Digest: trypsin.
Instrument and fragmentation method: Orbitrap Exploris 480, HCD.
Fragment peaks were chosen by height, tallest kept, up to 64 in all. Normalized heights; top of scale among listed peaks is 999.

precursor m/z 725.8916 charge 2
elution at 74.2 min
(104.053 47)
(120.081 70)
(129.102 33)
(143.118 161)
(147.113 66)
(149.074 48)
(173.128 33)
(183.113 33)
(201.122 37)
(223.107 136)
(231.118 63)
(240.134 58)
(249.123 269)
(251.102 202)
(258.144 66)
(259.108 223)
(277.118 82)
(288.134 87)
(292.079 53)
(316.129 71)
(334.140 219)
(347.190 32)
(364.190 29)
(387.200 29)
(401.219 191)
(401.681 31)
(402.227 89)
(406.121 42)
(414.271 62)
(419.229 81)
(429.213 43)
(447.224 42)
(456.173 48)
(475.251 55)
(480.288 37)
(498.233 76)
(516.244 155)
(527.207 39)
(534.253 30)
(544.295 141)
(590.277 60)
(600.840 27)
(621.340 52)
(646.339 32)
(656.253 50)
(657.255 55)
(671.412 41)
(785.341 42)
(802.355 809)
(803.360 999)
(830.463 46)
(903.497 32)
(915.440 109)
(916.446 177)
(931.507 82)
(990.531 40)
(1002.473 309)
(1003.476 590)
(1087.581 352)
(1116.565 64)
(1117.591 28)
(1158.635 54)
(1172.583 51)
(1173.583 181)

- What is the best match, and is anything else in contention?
  * SYIPSTMGLSAPVK, 90%

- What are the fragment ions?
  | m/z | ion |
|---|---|
| 1087.581 | y11 |
| 251.102 | b2 |
| 544.295 | y11^2+ |
| 223.107 | a2 |
| 147.113 | y1 |
| 414.271 | y4 |
| 104.053 | Imm-M |
| 671.412 | y7 |
| 990.531 | y10 |
| 129.102 | y1-H2O |
| 903.497 | y9 |
| 364.190 | b3 |
| 600.840 | y12^2+ |
Further peaks fit a co-eluting peptide: EFGISIPDDQAEK (2+, m/z 724.85): b2 277.118, b3 334.140, y3 347.190, b4 447.224, y4 475.251, b5 534.253, y5 590.277, y7 802.355, y8 915.440, y9 1002.473, y11 1172.583